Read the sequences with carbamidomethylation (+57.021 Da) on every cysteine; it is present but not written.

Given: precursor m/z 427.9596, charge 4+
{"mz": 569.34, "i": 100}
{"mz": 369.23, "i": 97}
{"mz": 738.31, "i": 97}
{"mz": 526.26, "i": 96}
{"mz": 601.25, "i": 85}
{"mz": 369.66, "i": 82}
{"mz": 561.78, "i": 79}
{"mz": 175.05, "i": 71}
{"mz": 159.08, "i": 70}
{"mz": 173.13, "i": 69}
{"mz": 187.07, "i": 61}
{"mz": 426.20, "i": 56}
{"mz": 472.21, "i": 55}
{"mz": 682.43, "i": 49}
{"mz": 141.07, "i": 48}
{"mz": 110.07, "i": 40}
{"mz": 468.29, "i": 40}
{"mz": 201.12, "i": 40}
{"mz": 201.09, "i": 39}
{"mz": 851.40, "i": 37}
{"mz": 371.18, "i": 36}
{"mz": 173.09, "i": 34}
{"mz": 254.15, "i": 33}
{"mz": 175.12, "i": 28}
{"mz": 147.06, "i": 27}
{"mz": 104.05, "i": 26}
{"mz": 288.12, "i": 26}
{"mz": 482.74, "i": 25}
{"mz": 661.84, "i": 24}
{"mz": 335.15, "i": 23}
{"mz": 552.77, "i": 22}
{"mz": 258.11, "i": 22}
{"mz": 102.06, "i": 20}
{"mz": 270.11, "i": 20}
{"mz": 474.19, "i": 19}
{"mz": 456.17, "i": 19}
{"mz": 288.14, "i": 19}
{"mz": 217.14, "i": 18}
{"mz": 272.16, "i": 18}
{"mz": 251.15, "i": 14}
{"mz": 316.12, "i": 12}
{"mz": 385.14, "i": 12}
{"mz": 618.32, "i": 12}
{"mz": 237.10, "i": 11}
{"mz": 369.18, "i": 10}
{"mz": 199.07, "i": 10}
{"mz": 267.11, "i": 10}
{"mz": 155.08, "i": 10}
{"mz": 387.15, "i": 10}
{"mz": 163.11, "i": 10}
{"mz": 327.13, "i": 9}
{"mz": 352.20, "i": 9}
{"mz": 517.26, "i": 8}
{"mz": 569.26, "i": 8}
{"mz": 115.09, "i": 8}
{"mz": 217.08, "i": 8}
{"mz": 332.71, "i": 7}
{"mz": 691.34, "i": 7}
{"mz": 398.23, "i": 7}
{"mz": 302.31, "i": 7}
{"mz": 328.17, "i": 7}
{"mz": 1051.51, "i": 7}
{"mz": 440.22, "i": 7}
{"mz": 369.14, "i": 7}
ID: ADAESLASLLHEHCR
Chance of being right: 99%
Source protein: NACHT, LRR and PYD domains-containing protein 5 (NLRP5, Q647I9)
Location: 53-67
Species: Bos taurus
Neutral mass: 1707.809 Da
Labelled peaks: 102.06 -> imm E; 110.07 -> imm H; 159.08 -> a2; 173.13 -> internal SL-CO; 175.12 -> y1; 187.07 -> b2; 199.07 -> internal ES-H2O; 201.09 -> y4+++; 201.12 -> internal SL; 217.08 -> internal ES; 251.15 -> internal LH; 254.15 -> internal SLA-H2O; 258.11 -> b3; 267.11 -> internal HE; 270.11 -> internal AES-H2O; 272.16 -> internal SLA; 288.12 -> internal AES; 316.12 -> internal DAE; 335.15 -> y2; 369.14 -> b4-H2O; 369.66 -> y5++; 387.15 -> b4; 426.20 -> y6++; 456.17 -> b5-H2O; 472.21 -> y3; 474.19 -> b5; 482.74 -> y7++; 517.26 -> y8-H2O++; 526.26 -> y8++; 552.77 -> y9-H2O++; 561.78 -> y9++; 569.26 -> b6-H2O; 601.25 -> y4; 618.32 -> y10++; 661.84 -> y11++; 738.31 -> y5; 851.40 -> y6; 1051.51 -> y8

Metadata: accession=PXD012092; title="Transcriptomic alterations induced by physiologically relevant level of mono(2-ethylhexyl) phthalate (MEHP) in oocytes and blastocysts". Sample origin: Bos taurus. Sample details: material: in vitro matured oocytes (pool of 200). Proteolysis: trypsin. Instrument for these spectra: Q Exactive.